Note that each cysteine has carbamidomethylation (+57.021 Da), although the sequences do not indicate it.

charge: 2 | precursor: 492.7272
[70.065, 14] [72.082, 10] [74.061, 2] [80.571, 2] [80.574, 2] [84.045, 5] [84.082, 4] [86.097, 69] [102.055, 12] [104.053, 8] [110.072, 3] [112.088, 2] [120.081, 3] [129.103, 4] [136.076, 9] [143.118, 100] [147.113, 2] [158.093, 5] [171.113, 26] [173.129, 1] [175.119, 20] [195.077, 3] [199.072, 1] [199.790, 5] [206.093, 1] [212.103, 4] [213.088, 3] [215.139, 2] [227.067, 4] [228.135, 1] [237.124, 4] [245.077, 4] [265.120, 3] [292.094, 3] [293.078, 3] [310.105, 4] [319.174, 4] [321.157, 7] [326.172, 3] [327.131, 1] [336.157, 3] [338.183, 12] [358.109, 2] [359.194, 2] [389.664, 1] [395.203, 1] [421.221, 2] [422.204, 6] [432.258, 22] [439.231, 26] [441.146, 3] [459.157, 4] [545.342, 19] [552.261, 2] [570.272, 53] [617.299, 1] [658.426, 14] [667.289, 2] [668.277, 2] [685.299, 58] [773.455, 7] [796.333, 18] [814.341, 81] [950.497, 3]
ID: GLEDMTYR
Confidence: near certain, 99%
Modifications: none
Calculated mass: 983.4382 Da
Error: +1.6 ppm
Explained intensity: 77%
Backbone bonds with an ion: 6 of 7
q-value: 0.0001
Protein: Pyruvate:ferredoxin (Flavodoxin) oxidoreductase (nifJ, A0AAE6IUL6)
Measured neutral mass: 983.440 Da
Order not fixed by the main ion series: G1-L2
Peak annotations:
74.061	immonium T
84.045	immonium E-H2O
86.097	immonium L/I
102.055	immonium E
104.053	immonium M
112.088	immonium R-NH3
136.076	immonium Y
143.118	a2
158.093	y1-NH3
171.113	b2
175.119	y1
227.067	int ED-H2O
237.124	int TY-CO
245.077	int ED
265.120	int TY
321.157	y2-NH3
338.183	y2
421.221	y3-H2O
422.204	y3-NH3
439.231	y3
552.261	y4-H2O
570.272	y4
667.289	y5-H2O
668.277	y5-NH3
685.299	y5
796.333	y6-H2O
814.341	y6

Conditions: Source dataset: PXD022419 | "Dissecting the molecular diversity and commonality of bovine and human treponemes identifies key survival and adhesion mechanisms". Conditions of this sample: organism: Treponema phagedenis; material: cell pellet. Protease: trypsin. MS used: Q Exactive.